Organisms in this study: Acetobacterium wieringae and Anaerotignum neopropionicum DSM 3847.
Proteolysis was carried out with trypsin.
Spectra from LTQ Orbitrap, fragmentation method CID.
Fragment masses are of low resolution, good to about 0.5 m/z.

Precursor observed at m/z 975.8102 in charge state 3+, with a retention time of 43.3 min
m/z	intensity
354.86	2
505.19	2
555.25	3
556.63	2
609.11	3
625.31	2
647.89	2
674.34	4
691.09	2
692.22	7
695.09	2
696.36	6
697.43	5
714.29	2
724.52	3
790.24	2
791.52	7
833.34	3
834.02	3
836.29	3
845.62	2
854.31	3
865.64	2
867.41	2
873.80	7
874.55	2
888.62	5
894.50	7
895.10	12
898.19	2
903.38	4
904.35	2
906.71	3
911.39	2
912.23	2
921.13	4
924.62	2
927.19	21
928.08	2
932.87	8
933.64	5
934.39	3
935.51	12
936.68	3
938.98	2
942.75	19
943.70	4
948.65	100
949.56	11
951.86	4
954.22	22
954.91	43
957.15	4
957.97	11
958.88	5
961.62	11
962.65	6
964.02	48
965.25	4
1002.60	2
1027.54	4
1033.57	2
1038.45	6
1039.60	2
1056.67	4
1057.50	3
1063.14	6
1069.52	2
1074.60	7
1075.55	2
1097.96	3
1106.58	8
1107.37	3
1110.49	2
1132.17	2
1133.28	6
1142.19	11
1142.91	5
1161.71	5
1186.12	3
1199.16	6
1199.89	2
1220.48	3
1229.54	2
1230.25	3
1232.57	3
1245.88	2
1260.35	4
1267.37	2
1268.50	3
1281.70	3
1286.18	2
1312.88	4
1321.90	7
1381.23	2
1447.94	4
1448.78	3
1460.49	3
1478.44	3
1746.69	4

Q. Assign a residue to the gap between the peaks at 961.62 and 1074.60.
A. The difference is 112.98, which corresponds to leucine or isoleucine (L/I), residue mass 113.08.

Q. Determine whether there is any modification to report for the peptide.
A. Yes, this peptide carries oxidation on M3 and oxidation on M12.

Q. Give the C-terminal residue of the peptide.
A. K, lysine.

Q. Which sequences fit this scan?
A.
  EDM[Oxidation]HNASALAGM[Oxidation]AFTNASLGLVHSLAHK - 0.99

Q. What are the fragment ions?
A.
y5: 555.25
y7: 791.52
y9: 961.62
y10: 1074.60
y11: 1161.71
y14: 1447.94
y14++: 724.52
y18++: 935.51
y20++: 1027.54
y21++: 1063.14
y22++: 1106.58
y23++: 1142.19
y24++: 1199.16
y27+++: 932.87
b6: 714.29
b23++: 1186.12
b24++: 1229.54
b25++: 1286.18
b5-H2O: 625.31
b8-H2O: 854.31
b10-H2O: 1038.45
y9 13C: 962.65
b10-H2O 13C: 1039.60
y10 13C: 1075.55
y14 13C: 1448.78

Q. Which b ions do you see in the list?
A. b6, b23, b24 and b25.

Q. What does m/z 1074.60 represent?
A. The peak at m/z 1074.60 comes from y10, that is, the last 10 residues (LGLVHSLAHK), charge 1+.